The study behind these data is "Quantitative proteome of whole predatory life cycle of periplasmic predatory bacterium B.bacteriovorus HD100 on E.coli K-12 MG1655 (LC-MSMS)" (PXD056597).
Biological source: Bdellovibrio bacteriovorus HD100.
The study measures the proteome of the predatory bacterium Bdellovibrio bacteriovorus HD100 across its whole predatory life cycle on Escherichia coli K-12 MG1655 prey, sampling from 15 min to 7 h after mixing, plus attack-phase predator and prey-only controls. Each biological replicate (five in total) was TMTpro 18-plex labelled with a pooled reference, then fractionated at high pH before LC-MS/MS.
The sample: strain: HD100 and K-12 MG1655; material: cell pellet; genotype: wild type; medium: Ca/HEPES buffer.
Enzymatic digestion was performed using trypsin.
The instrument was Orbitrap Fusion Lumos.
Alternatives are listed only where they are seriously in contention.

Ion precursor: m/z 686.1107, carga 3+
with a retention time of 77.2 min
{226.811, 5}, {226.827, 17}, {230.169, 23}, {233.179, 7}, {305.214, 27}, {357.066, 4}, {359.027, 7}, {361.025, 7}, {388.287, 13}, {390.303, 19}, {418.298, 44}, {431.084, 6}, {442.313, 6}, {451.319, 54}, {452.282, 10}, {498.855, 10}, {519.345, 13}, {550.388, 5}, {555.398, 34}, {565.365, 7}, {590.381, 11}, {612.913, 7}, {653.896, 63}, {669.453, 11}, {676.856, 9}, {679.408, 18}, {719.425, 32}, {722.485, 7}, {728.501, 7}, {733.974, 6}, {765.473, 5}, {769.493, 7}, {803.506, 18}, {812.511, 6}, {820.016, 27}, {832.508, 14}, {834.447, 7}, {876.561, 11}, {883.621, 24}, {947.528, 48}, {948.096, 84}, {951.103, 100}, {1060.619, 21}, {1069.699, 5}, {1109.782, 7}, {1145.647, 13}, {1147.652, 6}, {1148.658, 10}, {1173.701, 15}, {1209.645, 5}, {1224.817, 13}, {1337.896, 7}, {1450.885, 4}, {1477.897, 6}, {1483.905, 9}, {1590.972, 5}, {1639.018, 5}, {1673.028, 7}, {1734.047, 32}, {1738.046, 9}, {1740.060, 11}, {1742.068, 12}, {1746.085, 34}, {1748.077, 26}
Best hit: [TMTpro]-ITAEIDIIK[TMTpro]K[TMTpro] (firm)
Modified residues: a TMTpro tag on the N-terminus, a TMTpro tag on K9 and a TMTpro tag on K10; Elemental formula: C76[13C]21H169N15[15N]6O25; Calculated monoisotopic mass: 2055.3125 Da; Precursor mass error: -1.1 ppm; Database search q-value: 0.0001; Protein match: Uncharacterized protein (Bd1924, Q6MLT1); Position in protein: 103-112; Species: Bdellovibrio bacteriovorus; Order taken from the database: none
Fragment assignments:
{226.811, 5} "unknown", {226.827, 17} "unknown", {230.169, 23} "unknown", {233.179, 7} "unknown", {305.214, 27} "whole tag", {357.066, 4} "unknown", {359.027, 7} "unknown", {361.025, 7} "unknown", {388.287, 13} "unknown", {390.303, 19} "a1", {418.298, 44} "b1", {431.084, 6} "unknown", {442.313, 6} "y2^2+", {451.319, 54} "y1", {452.282, 10} "unknown", {498.855, 10} "y3^2+", {519.345, 13} "b2", {550.388, 5} "unknown", {555.398, 34} "y4^2+", {565.365, 7} "unknown", {590.381, 11} "b3", {612.913, 7} "y5^2+", {653.896, 63} "unknown", {669.453, 11} "y6^2+", {676.856, 9} "unknown", {679.408, 18} "unknown", {719.425, 32} "b4", {722.485, 7} "unknown", {728.501, 7} "unknown", {733.974, 6} "y7^2+", {765.473, 5} "unknown", {769.493, 7} "y8^2+", {803.506, 18} "b9^2+", {812.511, 6} "unknown", {820.016, 27} "y9^2+", {832.508, 14} "b5", {834.447, 7} "unknown", {876.561, 11} "unknown", {883.621, 24} "y2", {947.528, 48} "b6", {948.096, 84} "unknown", {951.103, 100} "unknown", {1060.619, 21} "b7", {1069.699, 5} "unknown", {1109.782, 7} "y4", {1145.647, 13} "unknown", {1147.652, 6} "unknown", {1148.658, 10} "unknown", {1173.701, 15} "b8", {1209.645, 5} "unknown", {1224.817, 13} "y5", {1337.896, 7} "y6", {1450.885, 4} "unknown", {1477.897, 6} "unknown", {1483.905, 9} "unknown", {1590.972, 5} "unknown", {1639.018, 5} "y9", {1673.028, 7} "unknown", {1734.047, 32} "unknown", {1738.046, 9} "unknown", {1740.060, 11} "unknown", {1742.068, 12} "unknown", {1746.085, 34} "unknown", {1748.077, 26} "unknown"